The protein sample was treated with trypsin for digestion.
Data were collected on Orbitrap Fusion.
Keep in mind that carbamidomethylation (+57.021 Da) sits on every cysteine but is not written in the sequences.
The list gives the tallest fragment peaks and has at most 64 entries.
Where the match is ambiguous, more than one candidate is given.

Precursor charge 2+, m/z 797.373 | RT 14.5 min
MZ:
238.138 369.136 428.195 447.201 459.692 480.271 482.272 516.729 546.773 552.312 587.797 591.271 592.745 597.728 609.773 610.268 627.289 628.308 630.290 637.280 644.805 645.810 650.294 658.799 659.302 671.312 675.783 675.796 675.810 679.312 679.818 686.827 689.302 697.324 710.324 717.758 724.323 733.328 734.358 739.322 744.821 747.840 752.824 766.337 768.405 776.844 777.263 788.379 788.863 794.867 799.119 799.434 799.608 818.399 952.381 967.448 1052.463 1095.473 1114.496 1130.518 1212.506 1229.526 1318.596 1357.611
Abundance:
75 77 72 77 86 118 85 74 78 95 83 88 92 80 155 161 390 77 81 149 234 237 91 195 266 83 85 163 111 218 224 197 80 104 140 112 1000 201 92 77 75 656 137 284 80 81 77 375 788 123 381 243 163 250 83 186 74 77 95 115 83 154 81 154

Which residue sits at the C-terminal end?
Lysine, written K.

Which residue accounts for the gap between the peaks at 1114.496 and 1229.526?
It works out to 115.030, which fits aspartate (D) (residue mass 115.027).

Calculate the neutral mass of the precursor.
1592.731 Da, obtained as 2 × (m/z − 1.00728).

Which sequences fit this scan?
VHKDSERDYWMK, 99%

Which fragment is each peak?
y3-NH3+ = 447.201; y4-NH3+ = 610.268; y4+ = 627.289; b10-NH3++ = 650.294; b10++ = 658.799; b10++ iso1 = 659.302; y10++ = 679.312; y10++ iso1 = 679.818; b11++ = 724.323; y11-NH3++ = 739.322; y11++ = 747.840; precursor-H2O++ = 788.379; precursor-NH3++ = 788.863; b8+ = 967.448; y8+ = 1114.496; b9+ = 1130.518; y9-NH3+ = 1212.506; y9+ = 1229.526; y10+ = 1357.611

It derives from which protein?
ATP-dependent Clp protease proteolytic subunit (clpP, A0A444VTI9, Flavobacterium anhuiense), residues 196 to 207.

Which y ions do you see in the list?
y4, y8, y9, y10 and y11.

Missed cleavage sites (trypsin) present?
2; cleavage was missed after K3 and R7.